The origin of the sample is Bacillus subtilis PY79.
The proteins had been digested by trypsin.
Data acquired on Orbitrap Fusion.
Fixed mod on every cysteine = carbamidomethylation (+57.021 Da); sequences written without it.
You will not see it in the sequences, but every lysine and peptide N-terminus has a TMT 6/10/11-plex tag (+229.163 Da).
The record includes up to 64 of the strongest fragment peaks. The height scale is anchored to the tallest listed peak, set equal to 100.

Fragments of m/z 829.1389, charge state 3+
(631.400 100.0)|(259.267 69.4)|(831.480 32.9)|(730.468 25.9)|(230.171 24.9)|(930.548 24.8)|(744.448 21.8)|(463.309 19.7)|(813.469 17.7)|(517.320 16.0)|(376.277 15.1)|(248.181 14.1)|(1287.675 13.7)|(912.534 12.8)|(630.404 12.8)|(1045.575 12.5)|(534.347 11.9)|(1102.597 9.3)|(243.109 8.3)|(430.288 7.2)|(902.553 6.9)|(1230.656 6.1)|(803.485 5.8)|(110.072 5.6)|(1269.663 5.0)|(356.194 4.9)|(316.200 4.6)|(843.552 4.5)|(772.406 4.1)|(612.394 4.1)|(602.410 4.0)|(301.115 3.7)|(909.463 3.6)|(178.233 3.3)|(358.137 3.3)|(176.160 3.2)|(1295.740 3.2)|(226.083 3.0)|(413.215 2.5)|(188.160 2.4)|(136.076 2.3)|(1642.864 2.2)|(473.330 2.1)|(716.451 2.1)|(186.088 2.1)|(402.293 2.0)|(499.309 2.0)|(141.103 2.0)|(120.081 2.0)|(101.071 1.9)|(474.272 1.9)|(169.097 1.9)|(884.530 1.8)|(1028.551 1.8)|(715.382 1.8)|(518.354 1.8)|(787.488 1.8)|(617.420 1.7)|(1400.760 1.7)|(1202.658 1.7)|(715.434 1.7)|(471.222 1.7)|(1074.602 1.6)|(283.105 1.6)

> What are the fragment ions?
376.277 is y1 | 463.309 is y2 | 534.347 is y3 | 631.400 is y4 | 316.200 is y4++ | 730.468 is y5 | 843.552 is y6 | 430.288 is b2 | 517.320 is b3 | 630.404 is b4 | 744.448 is b5 | 831.480 is b6 | 930.548 is b7 | 1045.575 is b8 | 1102.597 is b9 | 1230.656 is b10 | 1287.675 is b11 | 1400.760 is b12 | 1642.864 is b14 | 499.309 is b3-H2O | 612.394 is b4-H2O | 813.469 is b6-H2O | 912.534 is b7-H2O | 1269.663 is b11-H2O | 402.293 is a2 | 602.410 is a4 | 716.451 is a5 | 803.485 is a6 | 902.553 is a7 | 1074.602 is a9 | 1202.658 is a10 | 141.103 is int(PA-CO) | 169.097 is int(PA) | 186.088 is int(GQ) | 243.109 is int(NQ) | 301.115 is int(N[Deamidated]GQ) | 356.194 is int(LNQ) | 358.137 is int(N[Deamidated]GQG) | 413.215 is int(QGLN) | 101.071 is immonium Q | 230.171 is whole tag

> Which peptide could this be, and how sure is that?
  SLSINSVN[Deamidated]GQGLNQIVPASK (prob. 0.99)

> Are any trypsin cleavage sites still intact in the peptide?
Zero.

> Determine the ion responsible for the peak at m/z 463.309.
Ion: y2. m/z: 463.309. Corresponds to the last 2 residues (SK), charge 1+.